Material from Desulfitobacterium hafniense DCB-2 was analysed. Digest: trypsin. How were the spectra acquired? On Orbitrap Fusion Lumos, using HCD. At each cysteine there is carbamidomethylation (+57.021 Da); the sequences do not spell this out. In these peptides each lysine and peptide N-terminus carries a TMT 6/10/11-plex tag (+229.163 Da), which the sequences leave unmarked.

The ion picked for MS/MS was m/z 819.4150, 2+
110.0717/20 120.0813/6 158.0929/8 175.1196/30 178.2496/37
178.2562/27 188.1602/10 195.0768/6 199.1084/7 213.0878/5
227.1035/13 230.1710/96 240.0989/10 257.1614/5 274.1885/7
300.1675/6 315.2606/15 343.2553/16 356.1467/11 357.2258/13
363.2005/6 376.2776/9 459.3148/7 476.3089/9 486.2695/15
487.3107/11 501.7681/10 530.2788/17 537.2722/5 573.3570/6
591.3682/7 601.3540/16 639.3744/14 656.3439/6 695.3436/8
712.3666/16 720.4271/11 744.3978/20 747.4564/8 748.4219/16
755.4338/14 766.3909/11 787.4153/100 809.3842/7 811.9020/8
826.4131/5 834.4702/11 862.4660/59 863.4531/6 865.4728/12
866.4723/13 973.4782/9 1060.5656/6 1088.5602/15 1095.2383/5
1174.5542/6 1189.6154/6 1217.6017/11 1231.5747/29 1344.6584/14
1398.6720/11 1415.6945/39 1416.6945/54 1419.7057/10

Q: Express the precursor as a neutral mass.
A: 1636.815 Da, where the mass equals 2 times (m/z − 1.00728).

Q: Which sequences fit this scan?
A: LGSNFNPEEM(ox)VR
Posterior probability: 99%
Other contenders: none close

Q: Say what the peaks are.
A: 175.12 -> y1; 274.19 -> y2; 343.26 -> b1; 487.31 -> b3; 601.35 -> b4; 748.42 -> b5; 862.47 -> b6; 1088.56 -> b8; 1217.60 -> b9; 158.09 -> y1-NH3; 257.16 -> y2-NH3; 357.23 -> y3-CH4SO; 486.27 -> y4-CH4SO; 712.37 -> y6-CH4SO; 826.41 -> y7-CH4SO; 973.48 -> y8-CH4SO; 1174.55 -> y10-CH4SO; 1231.57 -> y11-CH4SO; 315.26 -> a1; 459.31 -> a3; 573.36 -> a4; 720.43 -> a5; 834.47 -> a6; 1060.57 -> a8; 1189.62 -> a9; 787.42 -> p-CH4SO²⁺; 356.15 -> int PEE; 120.08 -> immonium F; 230.17 -> intact tag